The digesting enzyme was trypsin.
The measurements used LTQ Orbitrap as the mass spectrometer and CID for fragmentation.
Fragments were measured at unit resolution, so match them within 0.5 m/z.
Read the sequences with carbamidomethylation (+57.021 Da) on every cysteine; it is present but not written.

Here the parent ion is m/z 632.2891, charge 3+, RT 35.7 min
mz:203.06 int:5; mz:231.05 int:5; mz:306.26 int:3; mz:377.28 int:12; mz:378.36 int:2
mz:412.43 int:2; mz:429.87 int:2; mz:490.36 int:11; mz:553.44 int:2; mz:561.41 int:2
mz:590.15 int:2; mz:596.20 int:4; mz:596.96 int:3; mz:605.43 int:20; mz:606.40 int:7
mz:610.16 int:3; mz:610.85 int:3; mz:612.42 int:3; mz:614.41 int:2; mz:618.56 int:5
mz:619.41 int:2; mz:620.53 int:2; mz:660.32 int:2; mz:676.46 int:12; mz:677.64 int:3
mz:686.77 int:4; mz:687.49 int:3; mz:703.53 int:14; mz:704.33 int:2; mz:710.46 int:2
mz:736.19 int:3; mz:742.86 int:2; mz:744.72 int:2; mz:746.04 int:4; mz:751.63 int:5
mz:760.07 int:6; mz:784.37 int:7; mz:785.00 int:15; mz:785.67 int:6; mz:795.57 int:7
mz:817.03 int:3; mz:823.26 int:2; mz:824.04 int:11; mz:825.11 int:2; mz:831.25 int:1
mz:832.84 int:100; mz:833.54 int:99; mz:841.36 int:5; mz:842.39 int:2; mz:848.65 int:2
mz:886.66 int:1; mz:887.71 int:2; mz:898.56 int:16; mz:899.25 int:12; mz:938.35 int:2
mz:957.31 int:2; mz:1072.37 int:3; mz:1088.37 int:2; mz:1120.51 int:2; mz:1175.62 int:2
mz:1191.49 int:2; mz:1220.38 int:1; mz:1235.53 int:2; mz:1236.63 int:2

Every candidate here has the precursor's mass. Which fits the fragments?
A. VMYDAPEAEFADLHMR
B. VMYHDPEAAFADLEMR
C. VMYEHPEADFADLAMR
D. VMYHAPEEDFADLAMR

C, namely VMYEHPEADFADLAMR. Matched b and y ions: 9 for A, 7 for B, 23 for C and 18 for D.

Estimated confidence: almost certain, 99%
Peak annotations: {"231.05": "b2", "306.26": "y2", "377.28": "y3", "378.36": "y3 13C", "412.43": "y7++", "490.36": "y4", "605.43": "y5", "606.40": "y5 13C", "618.56": "y11++", "660.32": "b5", "676.46": "y6", "677.64": "y6 13C", "703.53": "b12++", "760.07": "b13++", "795.57": "b14++", "824.04": "y14-H2O++", "832.84": "y14++", "898.56": "y15++", "1072.37": "b9", "1235.53": "y11", "1236.63": "y11 13C"}